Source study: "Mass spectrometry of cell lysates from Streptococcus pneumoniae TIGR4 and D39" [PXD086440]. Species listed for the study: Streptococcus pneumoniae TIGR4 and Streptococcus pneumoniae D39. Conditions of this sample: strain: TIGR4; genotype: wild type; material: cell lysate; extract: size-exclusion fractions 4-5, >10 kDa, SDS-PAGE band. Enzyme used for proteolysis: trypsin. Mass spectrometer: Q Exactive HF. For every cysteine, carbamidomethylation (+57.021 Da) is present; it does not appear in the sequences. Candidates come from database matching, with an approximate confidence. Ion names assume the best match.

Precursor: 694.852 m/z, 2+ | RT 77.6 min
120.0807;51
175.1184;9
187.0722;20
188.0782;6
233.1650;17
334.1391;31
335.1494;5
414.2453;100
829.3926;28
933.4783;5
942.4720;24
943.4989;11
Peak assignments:
- 175.1184: y1
- 414.2453: y4
- 829.3926: y7
- 942.4720: y8
- 187.0722: b2
- 334.1391: b3
- 120.0807: F immonium
Candidate sequences: {"GEFIINWDPAAR": "99%"}
Modifications: none; Molecular formula: C64H93N17O18; Cleavages seen: 6 of 11; Protein: Valine--tRNA ligase (valS, Q97S45); Position in protein: 172-183; Precursor neutral mass: 1387.689 Da; Order not shown by the fragments: G1-E2, N6-D8, P9-A11